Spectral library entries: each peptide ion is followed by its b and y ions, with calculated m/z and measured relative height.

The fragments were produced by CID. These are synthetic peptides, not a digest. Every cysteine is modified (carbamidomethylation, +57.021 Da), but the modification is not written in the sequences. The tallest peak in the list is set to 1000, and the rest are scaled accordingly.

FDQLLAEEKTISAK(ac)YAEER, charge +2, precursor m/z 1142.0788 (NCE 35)
391.161: I = 30 = b3
433.204: I = 20 = y3
504.241: I = 140 = y4
617.329: I = 60 = b5
667.305: I = 190 = y5
669.357: I = 20 = y11 2+
688.366: I = 70 = b6
733.878: I = 10 = y12 2+
798.399: I = 20 = y13 2+
817.409: I = 90 = b7
833.918: I = 70 = y14 2+
837.410: I = 230 = y6
890.460: I = 110 = y15 2+
908.447: I = 300 = y7
925.980: I = 10 = b16 2+
946.452: I = 200 = b8
947.002: I = 50 = y16 2+
995.479: I = 980 = y8
1011.031: I = 460 = y17 2+
1055.023: I = 10 = b18 2+
1068.545: I = 50 = y18 2+
1074.547: I = 60 = b9
1108.563: I = 440 = y9
1175.594: I = 160 = b10
1209.611: I = 1000 = y10
1288.678: I = 170 = b11
1337.706: I = 500 = y11
1375.710: I = 70 = b12
1446.747: I = 30 = b13
1466.749: I = 570 = y12
1595.791: I = 400 = y13
1616.853: I = 50 = b14
1666.828: I = 450 = y14
1779.916: I = 190 = y15
1850.953: I = 20 = b16
1979.996: I = 50 = b17

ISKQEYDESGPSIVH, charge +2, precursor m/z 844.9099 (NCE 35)
255.145: I = 110 = y2
329.218: I = 70 = b3
368.229: I = 60 = y3
455.261: I = 60 = y4
457.277: I = 280 = b4
552.314: I = 260 = y5
569.257: I = 60 = b10 2+
586.320: I = 210 = b5
609.336: I = 500 = y6
661.299: I = 20 = b12 2+
680.804: I = 30 = y12 2+
696.367: I = 670 = y7
717.841: I = 40 = b13 2+
744.852: I = 800 = y13 2+
749.383: I = 360 = b6
767.375: I = 90 = b14 2+
788.368: I = 670 = y14 2+
825.410: I = 520 = y8
864.410: I = 620 = b7
940.437: I = 780 = y9
993.452: I = 360 = b8
1080.484: I = 340 = b9
1103.500: I = 1000 = y10
1137.506: I = 230 = b10
1232.543: I = 750 = y11
1234.559: I = 90 = b11
1321.591: I = 100 = b12
1360.602: I = 390 = y12
1434.675: I = 370 = b13
1488.697: I = 30 = y13
1533.743: I = 940 = b14

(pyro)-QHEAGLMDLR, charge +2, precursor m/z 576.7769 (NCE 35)
175.119: I = 100 = y1
249.098: I = 400 = b2
253.603: I = 20 = b5 2+
288.203: I = 1000 = y2
324.181: I = 10 = y5 2+
352.692: I = 30 = y6 2+
378.141: I = 460 = b3
388.210: I = 10 = y7 2+
403.230: I = 270 = y3
433.179: I = 20 = b8 2+
449.178: I = 510 = b4
452.731: I = 80 = y8 2+
489.721: I = 50 = b9 2+
506.199: I = 710 = b5
521.261: I = 40 = y9 2+
534.270: I = 600 = y4
619.283: I = 420 = b6
647.354: I = 220 = y5
704.376: I = 840 = y6
750.324: I = 150 = b7
775.413: I = 550 = y7
865.351: I = 790 = b8
904.456: I = 400 = y8
978.435: I = 140 = b9

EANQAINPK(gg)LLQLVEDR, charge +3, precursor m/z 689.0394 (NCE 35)
290.146: I = 50 = y2
315.130: I = 10 = b3
316.174: I = 20 = y5 2+
380.203: I = 20 = y6 2+
419.188: I = 150 = y3
436.745: I = 40 = y7 2+
443.188: I = 20 = b4
493.287: I = 30 = y8 2+
514.226: I = 70 = b5
518.257: I = 340 = y4
540.775: I = 10 = b9 2+
597.317: I = 20 = b10 2+
614.356: I = 30 = y9 2+
627.310: I = 90 = b6
631.341: I = 250 = y5
653.859: I = 50 = b11 2+
662.883: I = 360 = y10 2+
717.889: I = 20 = b12 2+
719.904: I = 760 = y11 2+
741.353: I = 50 = b7
759.400: I = 260 = y6
774.431: I = 20 = b13 2+
776.446: I = 1000 = y12 2+
811.965: I = 380 = y13 2+
823.965: I = 20 = b14 2+
838.405: I = 10 = b8
872.484: I = 120 = y7
875.994: I = 130 = y14 2+
888.486: I = 20 = b15 2+
933.016: I = 130 = y15 2+
968.534: I = 10 = y16 2+
985.568: I = 110 = y8

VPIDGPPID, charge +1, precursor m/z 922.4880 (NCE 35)
344.182: I = 110 = y3
425.239: I = 160 = b4
441.234: I = 1000 = y4
482.261: I = 50 = b5
498.256: I = 340 = y5
579.314: I = 110 = b6
613.283: I = 170 = y6
676.366: I = 30 = b7
726.367: I = 70 = y7
789.451: I = 720 = b8
823.420: I = 360 = y8

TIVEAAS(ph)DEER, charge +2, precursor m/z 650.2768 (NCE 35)
215.139: I = 260 = b2
304.162: I = 140 = y2
314.207: I = 190 = b3
358.118: I = 40 = y5 2+
393.637: I = 40 = y6 2+
429.155: I = 20 = y7 2+
433.204: I = 110 = y3
443.250: I = 320 = b4
493.677: I = 40 = y8 2+
514.287: I = 250 = b5
543.211: I = 1000 = y9 2+
548.231: I = 70 = y4
585.324: I = 390 = b6
599.753: I = 80 = y10 2+
715.229: I = 350 = y5
752.323: I = 30 = b7
786.267: I = 350 = y6
857.304: I = 500 = y7
867.350: I = 60 = b8
986.346: I = 450 = y8
996.392: I = 70 = b9
1085.415: I = 610 = y9
1125.435: I = 50 = b10

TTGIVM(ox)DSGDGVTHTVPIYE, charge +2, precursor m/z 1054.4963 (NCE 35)
311.124: I = 50 = y2
472.277: I = 20 = b5
521.261: I = 590 = y4
619.312: I = 10 = b6
620.329: I = 20 = y5
734.339: I = 40 = b7
744.835: I = 20 = b15 2+
745.344: I = 10 = y14 2+
794.370: I = 90 = b16 2+
821.371: I = 30 = b8
842.896: I = 40 = b17 2+
858.436: I = 50 = y7
868.396: I = 30 = y16 2+
878.392: I = 10 = b9
899.438: I = 200 = b18 2+
924.938: I = 30 = y17 2+
953.449: I = 30 = y18 2+
959.483: I = 100 = y8
980.970: I = 230 = b19 2+
993.419: I = 70 = b10
1003.972: I = 10 = y19 2+
1115.573: I = 80 = y10
1149.509: I = 50 = b12
1230.600: I = 30 = y11
1250.557: I = 20 = b13
1287.622: I = 60 = y12
1374.654: I = 90 = y13
1387.616: I = 20 = b14
1488.663: I = 40 = b15
1489.681: I = 80 = y14
1587.732: I = 1000 = b16
1636.716: I = 70 = y15
1735.784: I = 40 = y16
1797.869: I = 20 = b18

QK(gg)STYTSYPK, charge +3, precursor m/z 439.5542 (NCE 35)
147.113: I = 10 = y1
244.166: I = 60 = y2
247.634: I = 50 = y4 2+
280.145: I = 50 = b4 2+
298.158: I = 430 = y5 2+
361.677: I = 550 = b5 2+
371.204: I = 30 = b2
379.690: I = 200 = y6 2+
407.229: I = 170 = y3
412.201: I = 240 = b6 2+
430.213: I = 40 = y7 2+
455.717: I = 20 = b7 2+
458.236: I = 20 = b3
473.729: I = 30 = y8 2+
494.261: I = 580 = y4
537.249: I = 40 = b8 2+
559.283: I = 100 = b4
585.775: I = 40 = b9 2+
595.309: I = 1000 = y5
722.347: I = 130 = b5
758.372: I = 50 = y6
823.394: I = 10 = b6

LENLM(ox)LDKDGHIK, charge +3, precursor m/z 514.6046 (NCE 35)
243.134: I = 110 = b2
260.197: I = 10 = y2
406.717: I = 20 = y7 2+
454.277: I = 30 = y4
470.261: I = 10 = b4
487.255: I = 20 = b8 2+
569.304: I = 20 = y5
593.318: I = 90 = y10 2+
641.808: I = 70 = b11 2+
650.340: I = 1000 = y11 2+
698.350: I = 20 = b12 2+
714.861: I = 210 = y12 2+

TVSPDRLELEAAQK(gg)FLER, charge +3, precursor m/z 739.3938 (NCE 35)
288.155: I = 40 = b3
304.162: I = 170 = y2
385.208: I = 10 = b4
403.730: I = 40 = y5 2+
417.246: I = 190 = y3
449.735: I = 40 = b8 2+
467.759: I = 80 = y6 2+
500.235: I = 30 = b5
503.277: I = 240 = y7 2+
506.277: I = 80 = b9 2+
538.796: I = 210 = y8 2+
564.314: I = 660 = y4
570.798: I = 70 = b10 2+
603.317: I = 60 = y9 2+
606.317: I = 110 = b11 2+
641.836: I = 100 = b12 2+
656.336: I = 30 = b6
659.859: I = 160 = y10 2+
705.865: I = 90 = b13 2+
724.381: I = 60 = y11 2+
769.420: I = 40 = b7
806.452: I = 460 = y5
826.934: I = 220 = b14 2+
858.973: I = 140 = y13 2+
898.463: I = 160 = b8
900.468: I = 80 = b15 2+
916.487: I = 60 = y14 2+
934.510: I = 390 = y6
957.010: I = 170 = b16 2+
965.013: I = 260 = y15 2+
1005.548: I = 200 = y7
1008.529: I = 1000 = y16 2+
1011.547: I = 190 = b9
1021.531: I = 230 = b17 2+
1076.585: I = 110 = y8
1140.589: I = 210 = b10
1205.627: I = 20 = y9
1211.627: I = 190 = b11
1282.664: I = 130 = b12
1318.711: I = 10 = y10
1410.722: I = 90 = b13

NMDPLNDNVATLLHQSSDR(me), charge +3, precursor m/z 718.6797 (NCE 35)
246.091: I = 50 = b2
361.118: I = 50 = b3
571.254: I = 20 = b5
677.857: I = 20 = y12 2+
685.297: I = 10 = b6
735.371: I = 20 = y13 2+
792.392: I = 70 = y14 2+
848.934: I = 40 = y15 2+
897.461: I = 1000 = y16 2+
954.974: I = 740 = y17 2+
983.452: I = 20 = b18 2+

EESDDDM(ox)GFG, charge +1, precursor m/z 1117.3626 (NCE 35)
427.165: I = 10 = y4
542.192: I = 30 = y5
576.178: I = 10 = b5
657.218: I = 30 = y6
691.205: I = 20 = b6
772.245: I = 30 = y7
838.241: I = 120 = b7
859.277: I = 100 = y8
895.262: I = 80 = b8
988.320: I = 30 = y9
1042.331: I = 1000 = b9

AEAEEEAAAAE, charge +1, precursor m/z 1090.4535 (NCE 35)
401.167: I = 10 = b4
530.209: I = 20 = b5
659.252: I = 20 = b6
730.289: I = 70 = b7
801.326: I = 290 = b8
872.363: I = 790 = b9
943.400: I = 1000 = b10